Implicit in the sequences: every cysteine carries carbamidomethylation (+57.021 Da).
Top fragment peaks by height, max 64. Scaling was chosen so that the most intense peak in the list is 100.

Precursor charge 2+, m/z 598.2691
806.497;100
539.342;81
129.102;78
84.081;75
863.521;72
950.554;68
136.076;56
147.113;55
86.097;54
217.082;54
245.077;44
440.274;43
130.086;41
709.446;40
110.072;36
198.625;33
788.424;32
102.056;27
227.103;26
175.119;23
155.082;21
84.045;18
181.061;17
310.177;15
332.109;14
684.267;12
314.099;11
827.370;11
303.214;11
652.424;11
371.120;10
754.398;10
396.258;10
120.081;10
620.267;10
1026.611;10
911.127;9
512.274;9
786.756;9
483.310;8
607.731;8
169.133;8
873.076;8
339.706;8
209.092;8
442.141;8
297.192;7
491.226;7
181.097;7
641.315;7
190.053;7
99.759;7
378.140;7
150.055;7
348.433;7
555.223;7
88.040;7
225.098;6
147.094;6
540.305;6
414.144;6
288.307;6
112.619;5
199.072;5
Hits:
* [Acetyl]-M[Oxidation]DHLETTYK 99%
Precursor error: +0.8 ppm
Intensity explained: 38%
Bonds covered: 6 of 8
Protein's organism: Schistosoma mansoni
Observed mass: 1194.524 Da
Order not shown by the fragments: D2-H3
Ions assigned:
y1-H2O: 129.102
imm. K-NH3: 84.081
imm. Y: 136.076
y1: 147.113
imm. L/I: 86.097
y1-NH3: 130.086
imm. H: 110.072
imm. E: 102.056
imm. E-H2O: 84.045
y2: 310.177
b5: 684.267
y6: 754.398
b5-CH4SO: 620.267
y4: 512.274
b3: 442.141
b4-CH4SO: 491.226
y5: 641.315
b1: 190.053
b3-CH4SO: 378.140
b4: 555.223
imm. D: 88.040
a3: 414.144

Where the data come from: Derived from Schistosoma mansoni. Sample details: material: esophageal fragment; time: adult, 45 days after mouse infection. Proteolytic enzyme: trypsin.